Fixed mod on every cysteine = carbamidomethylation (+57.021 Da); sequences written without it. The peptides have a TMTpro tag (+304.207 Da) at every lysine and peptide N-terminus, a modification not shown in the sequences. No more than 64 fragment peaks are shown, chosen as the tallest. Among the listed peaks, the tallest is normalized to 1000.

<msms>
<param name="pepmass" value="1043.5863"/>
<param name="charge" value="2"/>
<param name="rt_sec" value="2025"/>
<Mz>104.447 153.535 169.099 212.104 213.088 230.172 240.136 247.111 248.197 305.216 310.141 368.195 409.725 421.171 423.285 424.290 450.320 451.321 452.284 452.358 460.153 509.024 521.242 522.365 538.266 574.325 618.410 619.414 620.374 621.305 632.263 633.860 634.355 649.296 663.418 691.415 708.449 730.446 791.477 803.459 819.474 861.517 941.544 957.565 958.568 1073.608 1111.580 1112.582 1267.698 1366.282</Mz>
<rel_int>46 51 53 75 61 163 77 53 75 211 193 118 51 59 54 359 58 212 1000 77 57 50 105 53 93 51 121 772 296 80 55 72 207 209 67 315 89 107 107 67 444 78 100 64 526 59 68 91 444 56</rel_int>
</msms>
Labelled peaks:
451.321	y1
522.365	y2
619.414	y3
861.517	y5
958.568	y6
1073.608	y7
1267.698	y9
634.355	y9²⁺
452.284	b1
620.374	b3
691.415	b4
819.474	b5
730.446	y4-NH3
941.544	y6-NH3
1111.580	b8-NH3
424.290	a1
663.418	a4
791.477	a5
169.099	internal PA
212.104	internal PN
213.088	internal PD
240.136	internal PAA
310.141	internal PPD
368.195	internal PAAQ
521.242	internal PPDPN
649.296	internal PPDPNQ
305.216	whole tag
1112.582	b8-NH3+i
Sequence: FPAAQPPDPNQPAK
Conf.: 99%
Other candidates: nothing close
Modifications: only the fixed ones
Theoretical neutral mass: 2085.1504 Da
Share of listed intensity explained: 81%
Cleavages seen: 10 of 13
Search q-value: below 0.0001
Source protein: Dematin (Dmtn, Q9WV69)
Residues: 173-186
Taxon: Mus musculus
Stretches of unproven order: P2-A3, N10-Q11

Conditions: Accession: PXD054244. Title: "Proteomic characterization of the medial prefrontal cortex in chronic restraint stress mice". Sample species: Mus musculus. Protein digestion was performed with trypsin. Note that the instrument was Orbitrap Fusion Lumos.